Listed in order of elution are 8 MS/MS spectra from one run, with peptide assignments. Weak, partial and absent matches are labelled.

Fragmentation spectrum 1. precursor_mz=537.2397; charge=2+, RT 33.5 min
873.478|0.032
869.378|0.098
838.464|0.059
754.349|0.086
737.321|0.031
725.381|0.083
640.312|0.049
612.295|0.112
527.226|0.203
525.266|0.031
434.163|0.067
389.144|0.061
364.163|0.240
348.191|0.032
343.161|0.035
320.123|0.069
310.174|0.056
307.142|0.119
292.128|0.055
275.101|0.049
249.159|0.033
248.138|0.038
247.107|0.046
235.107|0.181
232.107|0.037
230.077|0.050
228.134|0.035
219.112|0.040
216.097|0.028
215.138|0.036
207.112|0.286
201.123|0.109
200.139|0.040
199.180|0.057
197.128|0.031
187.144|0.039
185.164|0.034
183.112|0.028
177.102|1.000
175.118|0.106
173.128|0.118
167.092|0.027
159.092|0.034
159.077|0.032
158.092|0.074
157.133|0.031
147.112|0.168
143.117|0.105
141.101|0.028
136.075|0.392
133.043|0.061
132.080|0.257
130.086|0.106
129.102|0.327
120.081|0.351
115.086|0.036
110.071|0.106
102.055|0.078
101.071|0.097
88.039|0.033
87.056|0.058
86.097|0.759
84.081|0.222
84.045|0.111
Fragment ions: 147.112 (y1 +K), 307.142 (y2 +C[Carbamidomethyl]), 364.163 (y3 +G), 527.226 (y4 +Y), 640.312 (y5 +L), 754.349 (y6 +N), 869.378 (y7 +D), 320.123 (b2 +[Carbamidomethyl]-FD), 434.163 (b3 +N), 129.102 (y1-H2O), 130.086 (y1-NH3), 737.321 (y6-NH3), 177.102 (a1), 292.128 (a2), 200.139 (internal-NL-CO), 228.134 (internal-NL), 230.077 (internal-DN), 343.161 (internal-DNL), 84.081 (imm(K-NH3)), 86.097 (imm(L/I)), 87.056 (imm(N)), 88.039 (imm(D)), 120.081 (imm(F)), 133.043 (imm(C(cam))), 136.075 (imm(Y))
Putative peptide: [Carbamidomethyl]-FDNLYGC[Carbamidomethyl]K
Match confidence: strong, 85%
Alternative assignments: something unlisted, very weak, 15%
Mods: carbamidomethylation on the N-terminus and carbamidomethylation on C7
Precursor mass error: +0.1 ppm
Protein's organism: Phaeodactylum tricornutum
Measured neutral mass: 1072.465 Da

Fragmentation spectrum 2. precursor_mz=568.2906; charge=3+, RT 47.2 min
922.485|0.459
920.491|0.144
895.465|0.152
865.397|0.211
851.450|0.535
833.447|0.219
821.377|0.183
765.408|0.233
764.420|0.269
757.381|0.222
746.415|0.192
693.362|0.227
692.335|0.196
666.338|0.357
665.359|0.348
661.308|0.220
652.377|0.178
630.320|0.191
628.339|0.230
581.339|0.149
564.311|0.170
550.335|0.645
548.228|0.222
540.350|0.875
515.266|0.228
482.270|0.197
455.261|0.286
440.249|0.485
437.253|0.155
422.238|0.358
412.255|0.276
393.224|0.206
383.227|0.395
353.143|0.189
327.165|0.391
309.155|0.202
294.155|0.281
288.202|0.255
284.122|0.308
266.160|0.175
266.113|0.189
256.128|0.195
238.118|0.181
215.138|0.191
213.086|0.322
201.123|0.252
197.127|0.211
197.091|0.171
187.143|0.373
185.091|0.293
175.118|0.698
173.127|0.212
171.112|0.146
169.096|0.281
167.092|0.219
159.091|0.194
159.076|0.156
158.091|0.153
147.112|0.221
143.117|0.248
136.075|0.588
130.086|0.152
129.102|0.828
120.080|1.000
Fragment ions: 175.118 (y1 +R), 692.335 (y6), 821.377 (y7 +E), 294.155 (b2 +[Carbamidomethyl]-HV), 393.224 (b3 +V), 158.091 (y1-NH3), 309.155 (y5-H2O++), 628.339 (y6-CH4SO), 757.381 (y7-CH4SO), 666.338 (b6-H2O), 765.408 (b7-H2O), 167.092 (a1), 266.160 (a2), 120.080 (imm(F))
Putative peptide: [Carbamidomethyl]-HVVFGSVVEGM[Oxidation]DVVR
Match confidence: very weak, 30%
Alternative assignments: H[Carbamidomethyl]VVFGSVVEGM[Oxidation]DVVR, very weak, 10%; something unlisted, weak, 60%
Positional isomers that this scan does not fully resolve.
Measured neutral mass: 1701.850 Da

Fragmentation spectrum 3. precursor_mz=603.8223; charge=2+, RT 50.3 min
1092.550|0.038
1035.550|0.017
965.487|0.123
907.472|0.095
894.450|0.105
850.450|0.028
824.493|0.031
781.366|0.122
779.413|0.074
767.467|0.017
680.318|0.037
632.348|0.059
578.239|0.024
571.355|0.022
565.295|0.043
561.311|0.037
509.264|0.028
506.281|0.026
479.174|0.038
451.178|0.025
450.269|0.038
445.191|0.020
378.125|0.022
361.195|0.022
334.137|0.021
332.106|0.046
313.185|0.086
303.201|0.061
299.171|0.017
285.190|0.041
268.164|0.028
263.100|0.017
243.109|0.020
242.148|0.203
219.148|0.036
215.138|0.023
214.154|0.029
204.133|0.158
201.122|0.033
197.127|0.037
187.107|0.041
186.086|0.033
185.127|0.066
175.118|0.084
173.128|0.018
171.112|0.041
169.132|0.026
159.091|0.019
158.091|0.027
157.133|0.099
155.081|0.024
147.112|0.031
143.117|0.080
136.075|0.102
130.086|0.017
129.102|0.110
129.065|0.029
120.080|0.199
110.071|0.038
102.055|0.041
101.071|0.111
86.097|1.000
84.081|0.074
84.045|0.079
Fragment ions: no ion series assigned
Putative peptide: unidentified
Measured neutral mass: 1205.630 Da

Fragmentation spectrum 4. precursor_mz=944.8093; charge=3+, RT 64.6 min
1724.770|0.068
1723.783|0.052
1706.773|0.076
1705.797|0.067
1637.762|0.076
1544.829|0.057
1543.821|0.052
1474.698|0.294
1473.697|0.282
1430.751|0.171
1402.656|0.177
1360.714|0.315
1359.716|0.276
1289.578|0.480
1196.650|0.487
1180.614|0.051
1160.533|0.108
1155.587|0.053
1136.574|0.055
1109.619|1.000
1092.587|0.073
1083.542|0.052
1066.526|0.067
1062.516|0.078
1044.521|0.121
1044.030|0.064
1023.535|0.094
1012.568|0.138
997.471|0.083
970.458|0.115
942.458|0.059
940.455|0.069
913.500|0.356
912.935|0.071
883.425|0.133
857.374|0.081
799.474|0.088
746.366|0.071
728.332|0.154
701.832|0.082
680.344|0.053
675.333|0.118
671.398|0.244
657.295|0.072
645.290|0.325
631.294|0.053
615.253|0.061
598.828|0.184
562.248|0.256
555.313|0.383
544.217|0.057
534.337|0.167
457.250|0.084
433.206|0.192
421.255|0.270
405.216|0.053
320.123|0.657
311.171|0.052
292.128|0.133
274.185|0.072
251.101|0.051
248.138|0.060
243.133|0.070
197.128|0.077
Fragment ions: 274.185 (y2 +VR), 421.255 (y3 +F), 534.337 (y4 +I), 671.398 (y5 +H), 913.500 (y7 +NQ), 457.250 (y7++), 1012.568 (y8 +V), 1109.619 (y9 +P), 555.313 (y9++), 1196.650 (y10 +S), 598.828 (y10++), 1359.716 (y11 +Y), 1430.751 (y12 +A), 1543.821 (y13 +L), 1044.030 (y18++), 320.123 (b2 +[Carbamidomethyl]-FD), 433.206 (b3 +I), 562.248 (b4 +E), 675.333 (b5 +L), 746.366 (b6 +A), 883.425 (b7 +H), 940.455 (b8 +G), 997.471 (b9 +G), 1160.533 (b10 +Y), 1289.578 (b11 +E), 645.290 (b11++), 1402.656 (b12 +L), 701.832 (b12++), 1473.697 (b13 +A), 1723.783 (b15 +YS), 1092.587 (y9-NH3), 1705.797 (b15-H2O), 292.128 (a2), 405.216 (a3), 197.128 (internal-PV), 243.133 (internal-IE), 251.101 (internal-YS), 311.171 (internal-PVN), 1360.714 (y11 13C), 1474.698 (b13 13C), 1544.829 (y13 13C)
Putative peptide: [Carbamidomethyl]-FDIELAHGGYELAYSPVNQHIFVR
Match confidence: weak, 40%
Alternative assignments: FD[Carbamidomethyl]IELAHGGYELAYSPVNQHIFVR, very weak, 30%; something unlisted, very weak, 30%
Positional isomers that this scan does not fully resolve.
Measured neutral mass: 2831.406 Da

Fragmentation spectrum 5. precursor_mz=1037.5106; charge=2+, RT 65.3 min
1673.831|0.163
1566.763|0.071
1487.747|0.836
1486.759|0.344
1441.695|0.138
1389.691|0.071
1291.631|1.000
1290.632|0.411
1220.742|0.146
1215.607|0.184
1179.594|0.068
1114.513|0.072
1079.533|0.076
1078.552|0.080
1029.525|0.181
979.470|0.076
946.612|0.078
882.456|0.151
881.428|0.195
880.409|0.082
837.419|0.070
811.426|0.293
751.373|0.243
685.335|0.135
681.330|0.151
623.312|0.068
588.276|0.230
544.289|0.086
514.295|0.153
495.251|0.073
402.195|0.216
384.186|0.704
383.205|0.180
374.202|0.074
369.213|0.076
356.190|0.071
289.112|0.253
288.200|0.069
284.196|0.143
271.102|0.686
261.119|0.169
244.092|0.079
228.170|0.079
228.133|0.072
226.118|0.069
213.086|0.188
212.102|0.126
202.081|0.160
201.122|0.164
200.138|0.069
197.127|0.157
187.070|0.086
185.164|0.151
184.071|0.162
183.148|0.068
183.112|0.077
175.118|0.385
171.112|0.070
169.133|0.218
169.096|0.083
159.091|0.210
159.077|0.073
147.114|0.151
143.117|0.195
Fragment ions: 147.114 (y1 +K), 495.251 (y5), 623.312 (y6 +Q), 751.373 (y8 +AG), 880.409 (y9 +E), 979.470 (y10 +V), 1078.552 (y11 +V), 1290.632 (y13 +PD), 1389.691 (y14 +V), 1486.759 (y15 +P), 202.081 (b2 +[Carbamidomethyl]-SG), 289.112 (b3 +S), 402.195 (b4 +I), 588.276 (b5 +W), 685.335 (b6 +P), 200.138 (y2-H2O), 201.122 (y2-NH3), 184.071 (b2-H2O), 271.102 (b3-H2O), 384.186 (b4-H2O), 261.119 (a3), 374.202 (a4), 169.133 (internal-PV-CO), 197.127 (internal-PV), 213.086 (internal-PD), 383.205 (internal-WPV), 159.091 (imm(W))
Putative peptide: [Carbamidomethyl]-SGSIWPVPDVVEAGQYGGAK
Match confidence: weak, 40%
Alternative assignments: something unlisted, weak, 60%
Measured neutral mass: 2073.007 Da

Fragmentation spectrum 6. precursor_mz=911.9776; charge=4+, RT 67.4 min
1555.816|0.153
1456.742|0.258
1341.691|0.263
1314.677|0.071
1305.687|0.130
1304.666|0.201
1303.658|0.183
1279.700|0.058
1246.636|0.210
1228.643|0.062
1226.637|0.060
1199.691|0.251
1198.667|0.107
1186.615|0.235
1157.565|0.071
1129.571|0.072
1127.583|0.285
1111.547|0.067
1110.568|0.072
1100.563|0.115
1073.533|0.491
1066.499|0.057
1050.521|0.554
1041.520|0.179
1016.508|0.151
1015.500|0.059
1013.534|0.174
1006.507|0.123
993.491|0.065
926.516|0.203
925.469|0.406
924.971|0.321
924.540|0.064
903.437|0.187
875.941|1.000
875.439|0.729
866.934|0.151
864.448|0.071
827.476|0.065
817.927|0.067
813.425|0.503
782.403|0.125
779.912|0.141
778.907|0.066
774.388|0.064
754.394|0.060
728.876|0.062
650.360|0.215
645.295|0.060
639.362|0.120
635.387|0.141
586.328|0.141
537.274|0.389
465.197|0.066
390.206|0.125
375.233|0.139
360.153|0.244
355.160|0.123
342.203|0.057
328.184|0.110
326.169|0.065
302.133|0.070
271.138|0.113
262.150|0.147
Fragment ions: 262.150 (y2 +SR), 375.233 (y3 +L), 635.387 (y5 +FI), 864.448 (y7 +ND), 993.491 (y8 +E), 1050.521 (y9 +G), 1246.636 (y11 +PV), 1303.658 (y12 +G), 1228.643 (y11-H2O), 1304.666 (y12 13C)
Putative peptide: AVKPDILKPFLPAADPNYM[Oxidation]NEGPVGENDFILSR via the M+1 peak
Match confidence: moderate, 65%
Alternative assignments: AVKPDILKPFLPAADPN[Deamidated]YM[Oxidation]NEGPVGENDFILSR, very weak, 5%; something unlisted, very weak, 30%
Either deamidation, or the instrument picked a heavier isotope.
Measured neutral mass: 3643.881 Da (M+1 peak)

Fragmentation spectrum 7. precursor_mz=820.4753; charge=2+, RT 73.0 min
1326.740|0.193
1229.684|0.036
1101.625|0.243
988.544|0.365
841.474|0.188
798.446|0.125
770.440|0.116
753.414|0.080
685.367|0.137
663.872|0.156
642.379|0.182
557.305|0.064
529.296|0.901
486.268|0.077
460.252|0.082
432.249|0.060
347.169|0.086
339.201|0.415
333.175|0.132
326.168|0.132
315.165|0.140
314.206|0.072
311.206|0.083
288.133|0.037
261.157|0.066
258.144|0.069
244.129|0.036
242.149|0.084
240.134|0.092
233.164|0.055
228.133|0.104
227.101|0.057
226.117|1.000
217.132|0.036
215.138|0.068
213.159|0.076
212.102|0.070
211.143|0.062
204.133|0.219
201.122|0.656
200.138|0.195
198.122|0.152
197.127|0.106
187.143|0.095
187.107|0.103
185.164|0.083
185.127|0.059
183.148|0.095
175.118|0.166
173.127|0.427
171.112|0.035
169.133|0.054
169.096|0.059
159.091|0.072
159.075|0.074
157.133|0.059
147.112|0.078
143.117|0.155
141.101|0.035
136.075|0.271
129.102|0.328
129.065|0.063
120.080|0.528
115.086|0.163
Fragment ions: 147.112 (y1 +K), 333.175 (y2 +E[Carbamidomethyl]), 529.296 (y4 +PV), 642.379 (y5 +L), 770.440 (y6 +Q), 841.474 (y7 +A), 988.544 (y8 +F), 1101.625 (y9 +I), 1229.684 (y10 +Q), 1326.740 (y11 +P), 663.872 (y11++), 201.122 (b2 +SL), 314.206 (b3 +L), 129.102 (y1-H2O), 315.165 (y2-H2O), 753.414 (y6-NH3), 173.127 (a2), 169.133 (internal-PV-CO), 183.148 (internal-LP-CO), 197.127 (internal-PV), 198.122 (internal-PQ-CO), 211.143 (internal-LP), 226.117 (internal-PQ), 233.164 (internal-IF-CO), 242.149 (internal-QI), 261.157 (internal-IF), 339.201 (internal-LPQ), 347.169 (internal-FAQ), 460.252 (internal-QIFA), 486.268 (internal-PQIF), 557.305 (internal-PQIFA), 685.367 (internal-PQIFAQ), 120.080 (imm(F))
Putative peptide: SLLPQIFAQLPVE[Carbamidomethyl]K
Match confidence: moderate, 70%
Alternative assignments: SLLPQIFAQLPVEK[Carbamidomethyl], very weak, 5%; something unlisted, very weak, 25%
Positional isomers that this scan does not fully resolve.
Measured neutral mass: 1638.936 Da

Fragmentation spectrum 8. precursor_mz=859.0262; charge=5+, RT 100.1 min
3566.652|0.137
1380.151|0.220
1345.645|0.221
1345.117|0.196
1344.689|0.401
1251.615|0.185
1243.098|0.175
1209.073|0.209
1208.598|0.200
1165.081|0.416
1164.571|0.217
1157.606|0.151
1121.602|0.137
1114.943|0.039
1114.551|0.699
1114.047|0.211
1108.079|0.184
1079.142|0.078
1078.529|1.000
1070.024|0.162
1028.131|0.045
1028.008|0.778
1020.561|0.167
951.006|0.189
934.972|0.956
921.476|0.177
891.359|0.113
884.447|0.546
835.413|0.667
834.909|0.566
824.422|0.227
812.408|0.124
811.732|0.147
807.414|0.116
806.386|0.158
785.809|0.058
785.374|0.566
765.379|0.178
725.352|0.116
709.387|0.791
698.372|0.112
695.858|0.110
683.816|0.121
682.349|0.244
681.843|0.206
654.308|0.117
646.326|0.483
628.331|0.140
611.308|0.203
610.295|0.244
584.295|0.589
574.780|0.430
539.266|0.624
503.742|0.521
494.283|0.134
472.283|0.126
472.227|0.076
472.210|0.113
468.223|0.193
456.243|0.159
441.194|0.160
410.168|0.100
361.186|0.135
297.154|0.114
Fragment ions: 494.283 (y3 +RYR), 584.295 (y9++), 785.374 (y12++ +WTD), 834.909 (y13++ +V), 884.447 (y14++ +V), 934.972 (y15++ +T), 1028.008 (y16++ +W), 1078.529 (y17++ +T), 1114.047 (y18++ +A), 1164.571 (y19++ +T), 1251.615 (y21++ +SS), 1380.151 (y24++ +AGE), 456.243 (b4), 709.387 (b7 +PGV), 683.816 (y11-NH3++), 1070.024 (y17-NH3++), 1243.098 (y21-NH3++), 1344.689 (b14-H2O), 441.194 (internal-DPVE), 835.413 (y13++ 13C), 1165.081 (y19++ 13C)
Putative peptide: ITP[Oxidation]QPGVDPVEAAAAVAGESSTATWTVVWTDLLTAC[Carbamidomethyl]DRYR
Match confidence: very weak, 25%
Alternative assignments: ITPQP[Oxidation]GVDPVEAAAAVAGESSTATWTVVWTDLLTAC[Carbamidomethyl]DRYR, very weak, 15%; something unlisted, weak, 60%
Positional isomers that this scan does not fully resolve.
Measured neutral mass: 4290.095 Da

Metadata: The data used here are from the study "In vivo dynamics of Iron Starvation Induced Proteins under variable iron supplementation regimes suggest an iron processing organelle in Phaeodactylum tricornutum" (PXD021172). The sample under study is from Phaeodactylum tricornutum. The protein sample was treated with trypsin for digestion. Spectra were acquired on Q Exactive Plus.